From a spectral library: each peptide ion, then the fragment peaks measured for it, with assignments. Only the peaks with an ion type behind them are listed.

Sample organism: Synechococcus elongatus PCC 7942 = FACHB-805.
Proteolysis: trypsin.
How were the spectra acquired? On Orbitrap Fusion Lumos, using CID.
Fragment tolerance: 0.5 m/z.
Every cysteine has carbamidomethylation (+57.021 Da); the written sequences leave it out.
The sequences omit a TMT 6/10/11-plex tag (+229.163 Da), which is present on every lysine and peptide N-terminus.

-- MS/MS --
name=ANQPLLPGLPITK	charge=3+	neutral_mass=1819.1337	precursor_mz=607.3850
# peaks
mass=344.36;height=23 [y4++]
mass=376.37;height=16 [y1]
mass=433.77;height=17 [b6++]
mass=477.74;height=62 [y7++]
mass=510.85;height=9 [b8++]
mass=534.41;height=5 [y8++]
mass=543.41;height=6 [b3]
mass=567.47;height=95 [b9++]
mass=590.53;height=12 [y3]
mass=591.59;height=5 [y3 isotope]
mass=687.55;height=100 [y4]
mass=688.60;height=17 [y4 isotope]
mass=753.41;height=11 [b5]
mass=866.62;height=61 [b6]
mass=867.60;height=15 [b6 isotope]
mass=954.76;height=17 [y7]
mass=1020.67;height=7 [b8]
mass=1133.83;height=15 [b9]
mass=1134.79;height=5 [b9 isotope]
Posterior probability: 99%

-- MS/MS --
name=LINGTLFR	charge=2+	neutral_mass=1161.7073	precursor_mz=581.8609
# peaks
mass=175.07;height=15 [y1]
mass=305.12;height=25 [y2-NH3]
mass=315.30;height=29 [a1]
mass=322.18;height=10 [y2]
mass=343.24;height=74 [b1]
mass=418.34;height=13 [y3-NH3]
mass=428.41;height=6 [a2]
mass=456.43;height=39 [b2]
mass=570.45;height=17 [b3]
mass=573.15;height=96 [precursor-H2O++]
mass=593.44;height=17 [y5]
mass=627.43;height=16 [b4]
mass=690.48;height=7 [y6-NH3]
mass=700.51;height=7 [a5]
mass=707.48;height=53 [y6]
mass=708.50;height=15 [y6 isotope]
mass=710.54;height=26 [b5-H2O]
mass=728.47;height=41 [b5]
mass=729.52;height=15 [b5 isotope]
mass=813.54;height=14 [a6]
mass=820.46;height=100 [y7]
mass=821.56;height=45 [y7 isotope]
mass=823.63;height=19 [b6-H2O]
mass=841.56;height=100 [b6]
mass=842.64;height=46 [b6 isotope]
mass=988.59;height=52 [b7]
mass=989.61;height=34 [b7 isotope]
Posterior probability: 99%

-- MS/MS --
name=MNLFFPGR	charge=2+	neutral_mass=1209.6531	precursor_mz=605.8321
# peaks
mass=312.25;height=19 [y3-NH3 or y5++]
mass=329.24;height=13 [y3]
mass=475.35;height=15 [b2]
mass=476.38;height=25 [y4]
mass=560.48;height=14 [a3]
mass=588.46;height=100 [b3]
mass=589.55;height=21 [b3 isotope]
mass=596.62;height=95 [precursor-H2O++]
mass=735.45;height=52 [b4]
mass=736.48;height=29 [y6]
mass=850.57;height=15 [y7]
mass=882.57;height=45 [b5]
mass=883.57;height=22 [b5 isotope]
mass=1036.64;height=19 [b7]
mass=1037.68;height=15 [b7 isotope]
Posterior probability: 99%

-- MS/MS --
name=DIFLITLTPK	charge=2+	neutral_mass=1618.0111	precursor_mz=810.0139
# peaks
mass=345.31;height=18 [b1]
mass=376.30;height=27 [y1]
mass=458.35;height=15 [b2]
mass=473.39;height=100 [y2]
mass=474.47;height=16 [y2 isotope]
mass=574.50;height=34 [y3]
mass=605.40;height=24 [b3]
mass=687.56;height=18 [y4]
mass=718.52;height=49 [b4]
mass=719.55;height=28 [b4 isotope]
mass=788.52;height=66 [y5]
mass=831.58;height=39 [b5]
mass=832.70;height=16 [b5 isotope]
mass=901.62;height=18 [y6]
mass=902.67;height=11 [y6 isotope]
mass=932.69;height=22 [b6]
mass=1014.77;height=19 [y7]
mass=1027.72;height=21 [b7-H2O]
mass=1028.69;height=13 [b7-H2O isotope]
mass=1045.69;height=14 [b7]
mass=1146.87;height=29 [b8]
mass=1147.86;height=10 [b8 isotope]
mass=1161.92;height=14 [y8]
Posterior probability: 99%